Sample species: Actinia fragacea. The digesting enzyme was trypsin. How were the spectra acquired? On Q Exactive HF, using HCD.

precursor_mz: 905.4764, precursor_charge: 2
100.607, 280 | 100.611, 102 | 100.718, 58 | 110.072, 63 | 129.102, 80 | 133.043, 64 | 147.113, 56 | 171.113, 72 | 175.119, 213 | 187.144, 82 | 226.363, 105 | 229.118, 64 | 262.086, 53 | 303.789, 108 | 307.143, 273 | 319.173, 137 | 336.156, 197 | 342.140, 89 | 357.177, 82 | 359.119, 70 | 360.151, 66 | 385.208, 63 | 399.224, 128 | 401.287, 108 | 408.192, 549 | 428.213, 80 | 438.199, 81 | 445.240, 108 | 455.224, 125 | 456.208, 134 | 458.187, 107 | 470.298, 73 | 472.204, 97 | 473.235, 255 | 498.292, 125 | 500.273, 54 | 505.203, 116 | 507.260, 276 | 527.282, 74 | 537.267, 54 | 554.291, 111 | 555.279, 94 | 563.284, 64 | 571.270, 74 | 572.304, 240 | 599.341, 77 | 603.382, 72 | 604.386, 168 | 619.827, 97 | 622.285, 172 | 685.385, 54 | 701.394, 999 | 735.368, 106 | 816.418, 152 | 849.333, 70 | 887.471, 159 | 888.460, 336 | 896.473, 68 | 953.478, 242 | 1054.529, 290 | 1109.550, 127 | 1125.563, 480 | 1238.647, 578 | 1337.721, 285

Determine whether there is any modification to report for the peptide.
Negative.

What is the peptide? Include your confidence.
SGTNLVIATHDPSVVGSR (confidence 99%)

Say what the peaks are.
[(110.07, "H immonium"), (175.12, "y1"), (319.17, "y3"), (342.14, "b4-H2O"), (360.15, "b4"), (445.24, "a5"), (455.22, "b5-H2O"), (456.21, "b5-NH3"), (473.24, "b5"), (527.28, "int. PSVVGS"), (554.29, "b6-H2O"), (555.28, "b11++"), (563.28, "y11++"), (572.30, "b6"), (619.83, "y12++"), (685.39, "b7"), (701.39, "y7"), (816.42, "y8"), (896.47, "prec-H2O++"), (953.48, "y9"), (1054.53, "y10"), (1109.55, "b11"), (1125.56, "y11"), (1238.65, "y12"), (1337.72, "y13")]

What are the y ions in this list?
y1, y3, y7, y8, y9, y10, y11, y12 and y13.

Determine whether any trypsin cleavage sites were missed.
No, none.

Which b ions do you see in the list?
b4, b5, b6, b7 and b11.

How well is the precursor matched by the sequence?
+0.1 ppm, based on a calculated m/z of 905.4763.